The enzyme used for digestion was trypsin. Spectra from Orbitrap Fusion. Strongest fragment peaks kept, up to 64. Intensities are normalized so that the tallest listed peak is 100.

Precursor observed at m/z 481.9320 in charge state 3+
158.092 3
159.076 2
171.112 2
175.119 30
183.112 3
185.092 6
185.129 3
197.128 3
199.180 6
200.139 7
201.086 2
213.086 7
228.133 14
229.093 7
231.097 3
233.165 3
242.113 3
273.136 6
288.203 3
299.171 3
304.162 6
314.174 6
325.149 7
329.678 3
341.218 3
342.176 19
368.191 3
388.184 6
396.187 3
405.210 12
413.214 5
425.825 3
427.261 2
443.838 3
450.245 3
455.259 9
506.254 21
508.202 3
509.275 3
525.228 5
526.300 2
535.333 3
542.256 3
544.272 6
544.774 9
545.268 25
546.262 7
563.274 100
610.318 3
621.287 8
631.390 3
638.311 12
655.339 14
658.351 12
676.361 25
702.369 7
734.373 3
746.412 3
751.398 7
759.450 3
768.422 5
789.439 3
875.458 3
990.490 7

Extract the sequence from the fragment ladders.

The precursor at m/z 481.9320, charge 3+, has a neutral mass of 1442.774 Da.

y series, C-terminal end first, starting from the mass of water plus a proton (19.018):
y1 175.119: +156.101 = R
y2 304.162: +129.043 = E
y3 405.210: +101.048 = T
y4 506.254: +101.044 = T
y5 563.274: +57.020 = G
y6 676.361: +113.087 = L/I
y7 789.439: +113.078 = L/I
Subtracting the last y ion from MH+: 654.34 = residues not identified by this step

b ladder as read from the N-terminus, with a proton (1.007) as the base:
b2 228.133: +227.126 = a gap (could be A + R, or L/I + N, or Q + V, in either order)
b3 342.176: +114.043 = N
b4 455.259: +113.083 = L/I
b5 526.300: +71.041 = A
b6 655.339: +129.039 = E
b7 768.422: +113.083 = L/I

The steps fix [227.126 Da]NLAELLGTTER, where a mass stands for residues that they leave open. L = Leu or Ile.

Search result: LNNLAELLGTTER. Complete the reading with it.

227.126: LN, 227.127 by calculation
The peptide's calculated mass is 1442.773 Da.

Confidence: 99%
Peak labels: 175.119 y1 +R | 304.162 y2 +E | 405.210 y3 +T | 506.254 y4 +T | 563.274 y5 +G | 676.361 y6 +L | 789.439 y7 +L | 228.133 b2 +LN | 342.176 b3 +N | 455.259 b4 +L | 526.300 b5 +A | 655.339 b6 +E | 768.422 b7 +L | 158.092 y1-NH3 | 388.184 y3-NH3 | 545.268 y5-H2O | 273.136 y5-H2O++ | 658.351 y6-H2O | 329.678 y6-H2O++ | 325.149 b3-NH3 | 509.275 b5-NH3 | 638.311 b6-NH3 | 751.398 b7-NH3 | 200.139 a2 | 427.261 a4 | 159.076 internal-GT | 171.112 internal-LG | 185.129 internal-LA | 201.086 internal-AE | 213.086 internal-TE-H2O | 229.093 internal-NN | 231.097 internal-TE | 299.171 internal-NLA | 413.214 internal-NNLA
Further peaks fit a co-eluting peptide: AGLAHIPVIVGGIIPDEDSQKLR (5+, m/z 480.47): 288.203 y2 | 450.245 b5 | 631.390 y5 | 746.412 y6 | 759.450 b8 | 875.458 y7